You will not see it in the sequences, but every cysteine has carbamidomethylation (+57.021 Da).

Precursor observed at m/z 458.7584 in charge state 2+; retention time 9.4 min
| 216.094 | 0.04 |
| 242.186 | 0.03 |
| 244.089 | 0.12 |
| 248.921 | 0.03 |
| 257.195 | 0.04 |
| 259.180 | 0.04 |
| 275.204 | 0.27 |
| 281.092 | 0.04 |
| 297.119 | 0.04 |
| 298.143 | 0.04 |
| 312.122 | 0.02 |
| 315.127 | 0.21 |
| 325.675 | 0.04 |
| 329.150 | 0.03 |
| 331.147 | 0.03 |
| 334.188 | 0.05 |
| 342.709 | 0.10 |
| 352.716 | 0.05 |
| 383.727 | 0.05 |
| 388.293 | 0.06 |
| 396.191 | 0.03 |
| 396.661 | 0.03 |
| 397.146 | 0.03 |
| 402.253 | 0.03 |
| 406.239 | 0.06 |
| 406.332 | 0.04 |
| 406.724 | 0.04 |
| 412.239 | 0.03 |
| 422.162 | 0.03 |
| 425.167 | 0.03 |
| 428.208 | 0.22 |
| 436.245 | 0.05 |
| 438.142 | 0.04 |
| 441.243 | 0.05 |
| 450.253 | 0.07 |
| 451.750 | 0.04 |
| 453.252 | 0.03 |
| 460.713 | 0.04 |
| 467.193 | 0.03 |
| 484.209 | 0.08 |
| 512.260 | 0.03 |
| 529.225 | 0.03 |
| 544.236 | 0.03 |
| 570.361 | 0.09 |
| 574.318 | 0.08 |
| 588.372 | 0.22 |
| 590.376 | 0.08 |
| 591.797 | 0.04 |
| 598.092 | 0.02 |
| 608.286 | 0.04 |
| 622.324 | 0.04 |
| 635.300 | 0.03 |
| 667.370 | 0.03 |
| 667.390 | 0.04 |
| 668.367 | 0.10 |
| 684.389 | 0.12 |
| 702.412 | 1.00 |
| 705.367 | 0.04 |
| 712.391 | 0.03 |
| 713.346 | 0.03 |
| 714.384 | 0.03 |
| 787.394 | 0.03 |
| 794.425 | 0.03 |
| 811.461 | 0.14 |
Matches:
1) DVNEALKK (probable)
Modified residues: none
Matched intensity: 42%
Protein: Late embryogenesis abundant protein (SAMN05444388_101126, A0A1M6RQP1)
Peak identities: internal LK (242.186), y2-H2O+ (257.195), y2+ (275.204), b3-NH3+ (312.122), b3+ (329.150), y6-H2O++ (342.709), y3+ (388.293), prec-NH3++ (450.253), b5+ (529.225), y5-H2O+ (570.361), y5+ (588.372), y6+ (702.412)

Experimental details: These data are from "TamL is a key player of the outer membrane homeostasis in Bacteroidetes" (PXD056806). The biological material was derived from Flavobacterium johnsoniae. Outer membrane or OMV proteins digested by FASP with trypsin; nanoLC (C18 Aurora 25 cm, 60 min gradient) on timsTOF Pro with DDA-PASEF. Recorded for this sample: medium: CYE medium. The proteins were cleaved with trypsin. Recorded on timsTOF Pro.